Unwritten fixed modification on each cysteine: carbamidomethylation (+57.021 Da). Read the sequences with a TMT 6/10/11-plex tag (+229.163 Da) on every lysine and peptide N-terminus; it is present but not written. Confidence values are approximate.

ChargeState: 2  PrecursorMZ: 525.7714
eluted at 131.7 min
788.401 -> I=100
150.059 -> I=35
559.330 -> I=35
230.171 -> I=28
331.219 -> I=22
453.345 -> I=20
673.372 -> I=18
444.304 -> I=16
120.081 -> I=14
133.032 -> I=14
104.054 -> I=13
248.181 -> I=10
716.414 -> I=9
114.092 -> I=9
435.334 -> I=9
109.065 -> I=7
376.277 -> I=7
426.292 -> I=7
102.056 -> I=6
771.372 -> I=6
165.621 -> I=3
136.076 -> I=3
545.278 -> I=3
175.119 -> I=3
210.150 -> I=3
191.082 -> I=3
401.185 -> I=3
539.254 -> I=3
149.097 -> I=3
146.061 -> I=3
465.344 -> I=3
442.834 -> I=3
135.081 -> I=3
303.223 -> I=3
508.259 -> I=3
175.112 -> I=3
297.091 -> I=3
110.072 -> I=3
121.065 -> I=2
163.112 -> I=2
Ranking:
- TLDNDIM (very high, 99%)
Mods: only the fixed ones | Precursor mass error: +1.6 ppm | Matched intensity: 64% | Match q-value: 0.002 | Residues the ladder does not order: none
Fragment ions:
mz,ion
788.401,b5
150.059,y1
559.330,b3
230.171,cleaved tag
331.219,b1
673.372,b4
444.304,b2
104.054,immonium M
426.292,b2-H2O
771.372,b5-NH3
303.223,a1

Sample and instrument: The sample is from Mus musculus. The study asks how the depalmitoylation enzyme APT1 (Lypla1) shapes insulin secretion and β-cell failure in diabetes. Palmitoylated proteins were enriched by acyl-resin assisted capture from pancreatic islets of APT1 global knockout mice and profiled by TMT-labelled proteomics to find APT1 substrates, leading to Scamp1. The sample: material: pancreatic islets; extract: acyl-RAC palmitoylated protein enrichment. Digestion protease: trypsin. The mass spectrometer was Q Exactive HF.